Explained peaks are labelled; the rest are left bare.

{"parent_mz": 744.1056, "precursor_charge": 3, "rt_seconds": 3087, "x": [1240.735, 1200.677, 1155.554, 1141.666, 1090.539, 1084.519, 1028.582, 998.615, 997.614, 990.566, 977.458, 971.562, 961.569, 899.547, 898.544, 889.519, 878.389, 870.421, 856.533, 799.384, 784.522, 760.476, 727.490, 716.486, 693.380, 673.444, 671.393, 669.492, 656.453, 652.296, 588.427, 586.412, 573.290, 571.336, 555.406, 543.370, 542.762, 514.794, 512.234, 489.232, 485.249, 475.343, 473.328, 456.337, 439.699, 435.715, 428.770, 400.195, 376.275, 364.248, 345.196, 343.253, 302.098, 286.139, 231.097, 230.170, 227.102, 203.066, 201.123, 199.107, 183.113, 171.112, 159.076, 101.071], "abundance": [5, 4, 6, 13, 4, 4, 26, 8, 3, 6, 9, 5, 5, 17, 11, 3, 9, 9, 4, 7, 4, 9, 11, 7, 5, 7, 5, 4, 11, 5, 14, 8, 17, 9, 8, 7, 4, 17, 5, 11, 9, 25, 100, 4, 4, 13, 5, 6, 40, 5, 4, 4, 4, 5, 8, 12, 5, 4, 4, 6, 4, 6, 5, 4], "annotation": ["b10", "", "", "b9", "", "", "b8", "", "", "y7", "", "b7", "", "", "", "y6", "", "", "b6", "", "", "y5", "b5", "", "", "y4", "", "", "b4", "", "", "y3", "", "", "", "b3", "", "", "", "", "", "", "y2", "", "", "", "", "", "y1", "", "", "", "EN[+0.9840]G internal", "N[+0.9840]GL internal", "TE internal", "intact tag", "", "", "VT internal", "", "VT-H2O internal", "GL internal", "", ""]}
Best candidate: [+229.1629]-SLILAEN[+0.9840]GLVTESSLPK[+229.1629]
Certainty: secure, 99%
Runners-up: none in contention
Molecular formula: C94[13C]8H174N20[15N]2O32; Measured neutral mass: 2229.295 Da; Order taken from the database: S1-I3

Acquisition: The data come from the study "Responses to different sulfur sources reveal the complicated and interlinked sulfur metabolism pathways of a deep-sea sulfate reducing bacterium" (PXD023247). The specimen is from Oceanidesulfovibrio marinus. The sample: run type: fraction series; strain: CS1; material: cells. Digestion of the proteins employed trypsin. Note that the data were acquired on Q Exactive Plus with HCD fragmentation.